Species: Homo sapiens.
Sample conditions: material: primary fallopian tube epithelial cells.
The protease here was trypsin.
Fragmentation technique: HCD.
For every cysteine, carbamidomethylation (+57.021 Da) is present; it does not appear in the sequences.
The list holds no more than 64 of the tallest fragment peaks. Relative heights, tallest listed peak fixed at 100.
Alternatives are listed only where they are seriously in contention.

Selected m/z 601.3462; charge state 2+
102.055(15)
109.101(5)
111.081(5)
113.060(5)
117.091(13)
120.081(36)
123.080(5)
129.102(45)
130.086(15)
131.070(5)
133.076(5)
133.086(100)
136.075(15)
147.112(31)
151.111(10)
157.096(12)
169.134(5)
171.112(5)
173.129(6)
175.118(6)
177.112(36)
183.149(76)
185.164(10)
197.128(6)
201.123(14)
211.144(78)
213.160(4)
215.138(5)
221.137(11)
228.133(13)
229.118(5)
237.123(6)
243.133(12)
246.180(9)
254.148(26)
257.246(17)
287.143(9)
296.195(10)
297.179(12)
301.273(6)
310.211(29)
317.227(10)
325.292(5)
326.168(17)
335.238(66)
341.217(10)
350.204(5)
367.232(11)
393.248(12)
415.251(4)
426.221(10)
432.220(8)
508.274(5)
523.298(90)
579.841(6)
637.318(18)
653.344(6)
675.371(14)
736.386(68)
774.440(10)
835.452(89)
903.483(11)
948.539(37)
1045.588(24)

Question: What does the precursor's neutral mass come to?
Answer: With 1.00728 as the proton mass, (m/z − 1.00728) × 2 = 1200.678 Da.

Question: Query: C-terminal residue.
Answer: K = lysine.

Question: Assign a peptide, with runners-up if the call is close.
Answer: [Carbamyl]-LPLVVEDFVK
Certainty: almost certain, 99%
Lower-ranked matches: n/a

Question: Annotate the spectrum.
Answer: 102.055 -> imm(E); 120.081 -> imm(F); 129.102 -> a1; 130.086 -> y1-NH3; 147.112 -> y1; 157.096 -> b1; 183.149 -> internal-PL-CO; 185.164 -> internal-LV-CO; 201.123 -> internal-VE-CO; 211.144 -> internal-PL; 213.160 -> internal-LV; 229.118 -> internal-VE; 246.180 -> y2; 254.148 -> b2; 310.211 -> internal-PLV; 367.232 -> b3; 393.248 -> y3; 508.274 -> y4; 523.298 -> y9++; 637.318 -> y5; 653.344 -> internal-PLVVED; 736.386 -> y6; 835.452 -> y7; 948.539 -> y8; 1045.588 -> y9

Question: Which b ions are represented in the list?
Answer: b1, b2 and b3.

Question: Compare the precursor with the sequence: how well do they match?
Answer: The expected m/z is 601.3450, making the error +2.0 ppm.

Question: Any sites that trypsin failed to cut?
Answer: Zero missed sites.